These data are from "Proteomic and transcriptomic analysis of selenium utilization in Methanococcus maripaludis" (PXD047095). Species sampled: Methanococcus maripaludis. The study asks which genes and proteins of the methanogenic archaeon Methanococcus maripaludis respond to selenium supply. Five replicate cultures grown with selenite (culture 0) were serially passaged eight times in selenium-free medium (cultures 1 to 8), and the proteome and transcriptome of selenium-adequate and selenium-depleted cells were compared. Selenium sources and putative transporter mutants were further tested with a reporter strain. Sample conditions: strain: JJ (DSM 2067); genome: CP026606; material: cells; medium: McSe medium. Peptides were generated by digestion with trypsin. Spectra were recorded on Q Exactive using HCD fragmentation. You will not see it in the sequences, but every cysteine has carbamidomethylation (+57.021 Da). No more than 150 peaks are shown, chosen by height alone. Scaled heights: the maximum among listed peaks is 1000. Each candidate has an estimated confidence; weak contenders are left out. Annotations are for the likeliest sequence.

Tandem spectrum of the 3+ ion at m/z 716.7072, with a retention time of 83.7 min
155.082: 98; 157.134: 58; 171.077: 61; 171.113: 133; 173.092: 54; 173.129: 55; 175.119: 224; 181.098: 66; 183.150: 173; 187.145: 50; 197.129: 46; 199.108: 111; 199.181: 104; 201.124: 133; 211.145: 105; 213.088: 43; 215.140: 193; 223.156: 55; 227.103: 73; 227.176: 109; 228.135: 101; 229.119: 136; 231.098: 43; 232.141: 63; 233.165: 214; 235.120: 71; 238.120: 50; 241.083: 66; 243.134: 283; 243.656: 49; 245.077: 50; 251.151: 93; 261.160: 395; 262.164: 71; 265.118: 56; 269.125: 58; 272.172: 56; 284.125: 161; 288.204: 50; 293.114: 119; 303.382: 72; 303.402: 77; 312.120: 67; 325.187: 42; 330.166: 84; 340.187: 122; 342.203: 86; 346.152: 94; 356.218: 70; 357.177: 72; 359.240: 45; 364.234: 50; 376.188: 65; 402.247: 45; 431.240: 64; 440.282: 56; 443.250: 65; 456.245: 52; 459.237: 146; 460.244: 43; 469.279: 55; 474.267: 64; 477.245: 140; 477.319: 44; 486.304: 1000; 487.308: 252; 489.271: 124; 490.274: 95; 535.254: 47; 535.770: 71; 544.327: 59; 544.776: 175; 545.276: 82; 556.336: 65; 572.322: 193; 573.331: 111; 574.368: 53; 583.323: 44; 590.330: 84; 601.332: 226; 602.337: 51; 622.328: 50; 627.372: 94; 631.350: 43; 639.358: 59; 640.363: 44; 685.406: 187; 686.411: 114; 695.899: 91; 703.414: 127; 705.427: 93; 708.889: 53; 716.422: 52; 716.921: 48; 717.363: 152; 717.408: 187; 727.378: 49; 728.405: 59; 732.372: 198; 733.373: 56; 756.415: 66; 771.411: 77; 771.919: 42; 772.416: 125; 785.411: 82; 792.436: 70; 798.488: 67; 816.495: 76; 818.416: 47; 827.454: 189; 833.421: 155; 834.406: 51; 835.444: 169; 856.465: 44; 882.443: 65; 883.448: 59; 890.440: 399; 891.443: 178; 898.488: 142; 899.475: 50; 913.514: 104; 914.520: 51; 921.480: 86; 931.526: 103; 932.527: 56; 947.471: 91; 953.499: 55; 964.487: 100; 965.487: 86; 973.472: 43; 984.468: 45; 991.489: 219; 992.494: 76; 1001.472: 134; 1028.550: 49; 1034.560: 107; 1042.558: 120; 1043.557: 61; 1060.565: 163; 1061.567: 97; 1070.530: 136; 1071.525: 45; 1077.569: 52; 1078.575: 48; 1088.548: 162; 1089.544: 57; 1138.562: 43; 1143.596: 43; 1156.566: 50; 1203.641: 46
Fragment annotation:
175.119	y1 +R
486.304	y4 +PIT
243.656	y4++
601.332	y5 +D
732.372	y6 +M
833.421	y7 +T
890.440	y8 +G
991.489	y9 +T
1088.548	y10 +P
544.776	y10++
227.103	b2 +EP
477.245	b4 +HL
590.330	b5 +I
703.414	b6 +L
816.495	b7 +L
931.526	b8 +D
1060.565	b9 +E
469.279	y4-NH3
583.323	y5-H2O
973.472	y9-H2O
1070.530	y10-H2O
535.770	y10-H2O++
346.152	b3-H2O
459.237	b4-H2O
572.322	b5-H2O
685.406	b6-H2O
798.488	b7-H2O
913.514	b8-H2O
1042.558	b9-H2O
199.108	a2
183.150	PI-CO internal
187.145	IT-CO internal
197.129	IT-H2O internal
199.181	LI-CO internal
201.124	LD-CO internal
211.145	PI internal
213.088	DP internal
215.140	IT internal
223.156	HL-CO internal
227.176	LI internal
229.119	LD internal
235.120	PH internal
245.077	DE internal
251.151	HL internal
342.203	LLD internal
357.177	PTGT internal
364.234	HLI internal
477.319	HLIL internal
574.368	PHLIL internal
460.244	b4-H2O isotope
487.308	y4 isotope
545.276	y10++ isotope
602.337	y5 isotope
686.411	b6-H2O isotope
733.373	y6 isotope
891.443	y8 isotope
914.520	b8-H2O isotope
932.527	b8 isotope
992.494	y9 isotope
1043.557	b9-H2O isotope
1061.567	b9 isotope
1071.525	y10-H2O isotope
1089.544	y10 isotope
Call: EPHLILLDEPTGTMDPITR - 0.99
Modified residues: none | Error: +3.0 ppm | Backbone bonds with an ion: 14 of 18 | Observed mass: 2147.100 Da | Order not fixed by the main ion series: E1-P2, H3-L4, P16-T18